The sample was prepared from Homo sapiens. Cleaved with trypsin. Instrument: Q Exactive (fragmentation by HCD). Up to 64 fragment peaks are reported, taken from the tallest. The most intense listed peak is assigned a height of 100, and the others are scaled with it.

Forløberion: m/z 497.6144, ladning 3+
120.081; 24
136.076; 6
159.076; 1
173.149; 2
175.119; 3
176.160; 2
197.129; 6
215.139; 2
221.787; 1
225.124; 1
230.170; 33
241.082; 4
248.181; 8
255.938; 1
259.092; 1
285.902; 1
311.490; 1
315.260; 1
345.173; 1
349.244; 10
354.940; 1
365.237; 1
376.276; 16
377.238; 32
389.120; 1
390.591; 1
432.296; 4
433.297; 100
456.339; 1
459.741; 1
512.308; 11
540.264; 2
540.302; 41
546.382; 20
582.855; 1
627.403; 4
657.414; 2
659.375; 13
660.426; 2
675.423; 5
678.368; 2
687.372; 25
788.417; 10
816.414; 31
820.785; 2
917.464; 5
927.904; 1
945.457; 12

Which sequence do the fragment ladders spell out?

Precursor record: m/z 497.6144 | charge 3+ | neutral mass 1489.821 Da.

For the y series, read from the C-terminus and start from water plus a proton (19.018):
y1 376.276: +357.258 = K(+229.16)
y2 433.297: +57.021 = G
y3 546.382: +113.085 = L/I
y4 675.423: +129.041 = E
Subtracting the last y ion from MH+: 815.41 = a gap, left open

Beginning at a proton (1.007), read the b ions from the N-terminus:
b1 377.238: +376.231 = F with the terminal +229.16
b2 540.302: +163.064 = Y
b3 687.372: +147.070 = F
b4 816.414: +129.042 = E
b5 945.457: +129.043 = E
Delta mass, final b ion to full peptide (MH+ minus water): 527.36 = a gap, left open

Match = [TMT6plex]-FYFEELGK[TMT6plex], mass (calc.) = 1489.822 Da. Caveat: nothing in these steps tells L from I.

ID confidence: almost certain, 99%
Matched peaks: {"y1": 376.276, "y2": 433.297, "y3": 546.382, "y4": 675.423, "b1": 377.238, "b2": 540.302, "b3": 687.372, "b4": 816.414, "b5": 945.457, "y4-H2O": 657.414, "a1": 349.244, "a2": 512.308, "a3": 659.375, "a4": 788.417, "a5": 917.464, "internal EE-H2O": 241.082, "internal EE": 259.092, "F immonium": 120.081, "Y immonium": 136.076, "tag ion": 230.170}